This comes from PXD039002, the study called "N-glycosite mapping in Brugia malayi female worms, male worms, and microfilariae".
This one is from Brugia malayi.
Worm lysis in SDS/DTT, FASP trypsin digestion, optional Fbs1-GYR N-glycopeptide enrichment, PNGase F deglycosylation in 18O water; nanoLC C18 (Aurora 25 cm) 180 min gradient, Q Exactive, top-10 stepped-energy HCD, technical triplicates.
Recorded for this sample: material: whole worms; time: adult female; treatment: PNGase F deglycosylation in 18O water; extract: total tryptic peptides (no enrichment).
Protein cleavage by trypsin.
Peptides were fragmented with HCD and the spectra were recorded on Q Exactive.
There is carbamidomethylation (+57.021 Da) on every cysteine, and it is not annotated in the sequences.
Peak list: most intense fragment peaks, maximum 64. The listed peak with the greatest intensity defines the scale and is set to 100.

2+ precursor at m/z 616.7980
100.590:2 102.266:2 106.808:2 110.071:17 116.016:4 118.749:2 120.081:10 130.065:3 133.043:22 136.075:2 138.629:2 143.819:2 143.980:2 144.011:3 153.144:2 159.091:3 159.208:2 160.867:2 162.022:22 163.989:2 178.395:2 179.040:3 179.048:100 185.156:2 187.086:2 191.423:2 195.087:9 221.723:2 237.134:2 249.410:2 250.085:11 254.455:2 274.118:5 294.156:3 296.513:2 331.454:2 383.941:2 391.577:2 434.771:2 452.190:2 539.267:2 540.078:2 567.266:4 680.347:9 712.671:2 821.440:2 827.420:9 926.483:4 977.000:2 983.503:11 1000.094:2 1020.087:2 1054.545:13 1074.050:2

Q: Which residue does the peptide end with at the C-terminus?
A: C = cysteine.

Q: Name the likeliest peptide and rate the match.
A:
* SWVHGIFVGAC, 99%

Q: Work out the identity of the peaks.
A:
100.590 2 unknown
102.266 2 unknown
106.808 2 unknown
110.071 17 imm(H)
116.016 4 unknown
118.749 2 unknown
120.081 10 imm(F)
130.065 3 unknown
133.043 22 imm(C(cam))
136.075 2 unknown
138.629 2 unknown
143.819 2 unknown
143.980 2 unknown
144.011 3 unknown
153.144 2 unknown
159.091 3 imm(W)
159.208 2 unknown
160.867 2 unknown
162.022 22 unknown
163.989 2 unknown
178.395 2 unknown
179.040 3 unknown
179.048 100 y1
185.156 2 unknown
187.086 2 unknown
191.423 2 unknown
195.087 9 internal HG
221.723 2 unknown
237.134 2 internal VH
249.410 2 unknown
250.085 11 y2
254.455 2 unknown
274.118 5 b2
294.156 3 internal VHG
296.513 2 unknown
331.454 2 unknown
383.941 2 unknown
391.577 2 unknown
434.771 2 unknown
452.190 2 unknown
539.267 2 a5
540.078 2 unknown
567.266 4 b5
680.347 9 b6
712.671 2 unknown
821.440 2 unknown
827.420 9 b7
926.483 4 b8
977.000 2 unknown
983.503 11 b9
1000.094 2 unknown
1020.087 2 unknown
1054.545 13 b10
1074.050 2 unknown

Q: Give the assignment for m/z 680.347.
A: m/z: 680.347 | Ion: b6 | Description: the first 6 residues (SWVHGI), charge 1+

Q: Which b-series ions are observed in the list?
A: b2, b5, b6, b7, b8, b9 and b10.

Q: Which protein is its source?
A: Phosphoenolpyruvate carboxykinase [GTP] (bma-pck-1, A0A0J9XT10), residues 520 to 530.